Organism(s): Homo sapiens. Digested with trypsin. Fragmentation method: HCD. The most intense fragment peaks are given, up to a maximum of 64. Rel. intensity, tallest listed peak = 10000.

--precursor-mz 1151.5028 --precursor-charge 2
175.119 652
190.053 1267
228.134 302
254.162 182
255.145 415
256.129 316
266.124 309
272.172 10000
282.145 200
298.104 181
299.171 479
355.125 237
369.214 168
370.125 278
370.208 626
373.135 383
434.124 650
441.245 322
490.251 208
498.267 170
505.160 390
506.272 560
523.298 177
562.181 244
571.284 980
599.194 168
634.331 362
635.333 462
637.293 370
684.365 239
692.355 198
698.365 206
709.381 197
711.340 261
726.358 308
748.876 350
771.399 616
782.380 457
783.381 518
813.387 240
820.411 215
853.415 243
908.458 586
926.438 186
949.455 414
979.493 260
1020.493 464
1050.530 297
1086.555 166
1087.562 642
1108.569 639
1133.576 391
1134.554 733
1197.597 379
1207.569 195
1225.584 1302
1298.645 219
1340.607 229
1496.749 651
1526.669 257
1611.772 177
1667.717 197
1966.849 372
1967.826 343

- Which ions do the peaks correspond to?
  y1+ +R 175.119, y2+ +P 272.172, y5+ +PSD 571.284, y6+ +L 684.365, y7+ +S 771.399, y8+ +H 908.458, y9+ +A 979.493, y10+ +A 1050.530, y11+ +F 1197.597, y12+ +T 1298.645, y14+ +PT 1496.749, y14++ 748.876, y15+ +D 1611.772, b1+ +[Acetyl]-M[Oxidation] 190.053, b3+ +ED 434.124, b4+ +A 505.160, b5+ +G 562.181, y2-H2O+ 254.162, y2-NH3+ 255.145, b3-CH4SO+ 370.125, b16-CH4SO+ 1667.717, int(EDAG) 373.135

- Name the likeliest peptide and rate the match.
  [Acetyl]-M[Oxidation]EDAGEDPTTFAAHSLPSDPR [99%]

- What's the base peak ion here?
  That's y2+ at m/z 272.172, in other words the last 2 residues (PR), charge 1+.